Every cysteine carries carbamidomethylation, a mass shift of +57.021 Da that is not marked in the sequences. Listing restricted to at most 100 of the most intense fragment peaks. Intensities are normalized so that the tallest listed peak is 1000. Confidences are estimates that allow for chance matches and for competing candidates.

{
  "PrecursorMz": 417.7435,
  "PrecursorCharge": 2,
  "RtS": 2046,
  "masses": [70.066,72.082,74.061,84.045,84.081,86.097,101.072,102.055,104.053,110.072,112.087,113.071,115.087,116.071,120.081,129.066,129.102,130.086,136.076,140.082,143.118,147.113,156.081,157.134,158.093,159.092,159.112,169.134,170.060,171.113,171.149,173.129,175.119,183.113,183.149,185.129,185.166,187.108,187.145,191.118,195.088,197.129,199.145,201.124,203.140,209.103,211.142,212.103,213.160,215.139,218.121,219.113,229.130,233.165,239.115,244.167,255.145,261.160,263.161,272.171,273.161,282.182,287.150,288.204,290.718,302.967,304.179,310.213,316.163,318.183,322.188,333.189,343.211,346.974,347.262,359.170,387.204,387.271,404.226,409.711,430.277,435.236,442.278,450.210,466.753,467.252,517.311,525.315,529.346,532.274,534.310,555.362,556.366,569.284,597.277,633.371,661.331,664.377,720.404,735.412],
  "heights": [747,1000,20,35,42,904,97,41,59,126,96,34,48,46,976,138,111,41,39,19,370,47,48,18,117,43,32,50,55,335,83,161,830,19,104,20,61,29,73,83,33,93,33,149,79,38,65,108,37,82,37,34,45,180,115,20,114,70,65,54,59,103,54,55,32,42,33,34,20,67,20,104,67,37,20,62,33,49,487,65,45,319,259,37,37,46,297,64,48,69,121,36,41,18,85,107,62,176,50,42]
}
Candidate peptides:
- VAFLASAR [0.99]
Chemical formula: C38H63N11O10
Error: -4.2 ppm
Protein's organism: Frankia alni
Measured neutral mass: 833.472 Da
Labelled peaks: 72.08 V immonium | 120.08 F immonium | 86.10 L/I immonium | 175.12 y1+ | 404.23 y4+ | 143.12 a2+ | 171.11 b2+ | 517.31 y5+ | 233.17 internal-FL-CO | 664.38 y6+ | 158.09 y1-NH3+ | 333.19 y3+ | 112.09 R-NH3 immonium | 191.12 internal-AF-CO | 261.16 internal-FL | 318.18 b3+ | 229.13 y2-NH3+ | 735.41 y7+ | 219.11 internal-AF | 387.20 y4-NH3+ | 316.16 y3-NH3+ | 185.13 internal-LA | 157.13 internal-LA-CO

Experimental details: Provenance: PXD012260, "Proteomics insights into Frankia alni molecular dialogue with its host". Species sampled: Frankia alni ACN14a. Sample conditions: strain: ACN14a. The sample was digested using trypsin. Which instrument? Q Exactive.